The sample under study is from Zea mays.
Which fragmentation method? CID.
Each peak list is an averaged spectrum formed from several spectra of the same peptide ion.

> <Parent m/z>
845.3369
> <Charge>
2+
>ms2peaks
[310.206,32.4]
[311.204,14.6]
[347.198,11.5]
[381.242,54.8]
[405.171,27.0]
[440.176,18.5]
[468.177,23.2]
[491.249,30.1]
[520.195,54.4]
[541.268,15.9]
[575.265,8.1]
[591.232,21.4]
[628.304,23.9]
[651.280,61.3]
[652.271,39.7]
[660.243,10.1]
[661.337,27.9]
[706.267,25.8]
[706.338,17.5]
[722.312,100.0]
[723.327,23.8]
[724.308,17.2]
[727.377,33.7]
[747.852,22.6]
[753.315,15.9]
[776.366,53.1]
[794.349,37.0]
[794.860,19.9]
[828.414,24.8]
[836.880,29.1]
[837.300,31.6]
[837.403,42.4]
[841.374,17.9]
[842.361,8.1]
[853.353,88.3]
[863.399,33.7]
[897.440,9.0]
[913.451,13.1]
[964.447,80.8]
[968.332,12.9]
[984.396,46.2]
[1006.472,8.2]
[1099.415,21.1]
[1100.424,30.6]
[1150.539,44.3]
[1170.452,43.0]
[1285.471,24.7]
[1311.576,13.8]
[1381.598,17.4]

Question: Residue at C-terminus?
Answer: Arginine, written R.

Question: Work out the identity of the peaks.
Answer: 347.198 is y_3+ +TAR, 491.249 is y_5+ +GS, 651.280 is y_6+ +C[Carbamidomethyl], 722.312 is y_7+ +A, 853.353 is y_8+ +M, 984.396 is y_9+ +M, 1099.415 is y_10+ +D, 1170.452 is y_11+ +A, 1285.471 is y_12+ +D, 405.171 is b_4+, 520.195 is b_5+ +D, 591.232 is b_6+ +A, 837.300 is b_8+ +DM, 968.332 is b_9+ +M, 723.327 is y_7+ iso1

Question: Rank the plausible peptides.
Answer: FADADADMMAC[Carbamidomethyl]GSTAR
Conf.: confident
Next best: none in contention

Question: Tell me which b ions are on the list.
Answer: b4, b5, b6, b8 and b9.

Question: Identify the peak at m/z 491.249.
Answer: The ion y_5+ accounts for m/z 491.249: the last 5 residues (GSTAR), charge 1+.

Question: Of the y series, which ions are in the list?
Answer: y3, y5, y6, y7, y8, y9, y10, y11 and y12.

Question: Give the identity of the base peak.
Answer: That's y_7+ at m/z 722.312, in other words the last 7 residues (ACGSTAR), charge 1+.